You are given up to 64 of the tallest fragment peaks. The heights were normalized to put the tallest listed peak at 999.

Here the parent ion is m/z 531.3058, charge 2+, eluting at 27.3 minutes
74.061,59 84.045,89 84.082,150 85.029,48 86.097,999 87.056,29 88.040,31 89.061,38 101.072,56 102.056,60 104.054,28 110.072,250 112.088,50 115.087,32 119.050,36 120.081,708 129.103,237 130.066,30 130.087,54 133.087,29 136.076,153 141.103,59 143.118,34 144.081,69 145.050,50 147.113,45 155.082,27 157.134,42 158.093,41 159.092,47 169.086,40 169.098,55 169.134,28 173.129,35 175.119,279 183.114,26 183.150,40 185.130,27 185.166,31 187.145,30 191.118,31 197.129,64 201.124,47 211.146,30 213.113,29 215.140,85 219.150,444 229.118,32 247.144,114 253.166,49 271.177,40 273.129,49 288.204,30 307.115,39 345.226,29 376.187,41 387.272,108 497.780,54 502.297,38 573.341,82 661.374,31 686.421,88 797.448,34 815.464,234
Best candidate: FVEIADVIR [99%]
Mods: none; Molecular formula: C49H80N12O14; Theoretical neutral mass: 1060.5917 Da; Precursor error: +5.0 ppm; Bond coverage: 7 of 8; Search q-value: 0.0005; Protein match: 1-deoxy-D-xylulose 5-phosphate reductoisomerase (dxr, A0A0K2GA35); Measured neutral mass: 1060.597 Da
Peak annotations: 84.045 Imm-E-H2O, 86.097 Imm-L/I, 88.040 Imm-D, 102.056 Imm-E, 112.088 Imm-R-NH3, 120.081 Imm-F, 157.134 int. IA-CO, 158.093 y1-NH3+, 175.119 y1+, 185.130 int. IA, 201.124 int. VE-CO, 219.150 a2+, 229.118 int. VE, 247.144 b2+, 271.177 y2-NH3+, 288.204 y2+, 376.187 b3+, 387.272 y3+, 502.297 y4+, 573.341 y5+, 686.421 y6+, 797.448 y7-H2O+, 815.464 y7+

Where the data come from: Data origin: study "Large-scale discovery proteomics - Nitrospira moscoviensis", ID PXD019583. Organism: Nitrospira moscoviensis. Recorded for this sample: strain: M-1; genome: NZ_CP011801.1; material: cells; medium: NOB mineral salts medium with nitrite; setting: membrane bioreactor, steady state; extract: membrane protein fraction (DDM solubilised). Protease: trypsin. The experiment used Q Exactive as its mass spectrometer.